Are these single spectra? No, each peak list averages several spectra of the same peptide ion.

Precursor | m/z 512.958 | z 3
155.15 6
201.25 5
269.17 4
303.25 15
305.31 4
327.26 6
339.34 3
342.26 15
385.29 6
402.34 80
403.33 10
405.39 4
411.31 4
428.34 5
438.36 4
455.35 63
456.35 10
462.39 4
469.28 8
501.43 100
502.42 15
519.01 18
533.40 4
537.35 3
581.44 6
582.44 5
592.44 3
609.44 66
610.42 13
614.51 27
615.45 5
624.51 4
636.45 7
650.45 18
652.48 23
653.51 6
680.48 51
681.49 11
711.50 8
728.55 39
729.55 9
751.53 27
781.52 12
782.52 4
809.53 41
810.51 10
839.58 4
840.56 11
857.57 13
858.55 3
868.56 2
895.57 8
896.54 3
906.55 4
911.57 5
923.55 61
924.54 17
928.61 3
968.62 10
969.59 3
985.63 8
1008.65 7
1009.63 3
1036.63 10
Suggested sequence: RANLPGAENLVVQR (0.99)
Molecular formula: C65H113N23O20
Calculated mass: 1535.8532 Da
Share of listed intensity explained: 82%
Annotation:
501.43,y4
402.34,y3
609.44,b6
455.35,b4
923.55,b9
680.48,b7
809.53,b8
728.55,y6
614.51,y5
519.01,b10^2
924.54,b9 isotope
342.26,b3
502.42,y4 isotope
303.25,y2
857.57,y7
610.42,b6 isotope
681.49,b7 isotope
840.56,y7-NH3
810.51,b8 isotope
403.33,y3 isotope
1036.63,b10
456.35,b4 isotope
968.62,y9-NH3
729.55,y6 isotope
711.50,y6-NH3
985.63,y9
385.29,y3-NH3
581.44,a6
615.45,y5 isotope
911.57,y8-NH3
839.58,y7-H2O
906.55,b9-NH3
462.39,b9^2
438.36,b4-NH3
405.39,b8^2
305.31,b6^2
592.44,b6-NH3
969.59,y9-NH3 isotope
928.61,y8
858.55,y7 isotope

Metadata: Origin (species): Zea mays. Fragmentation type: HCD. The fragment scans are low resolution (about ±0.5 m/z).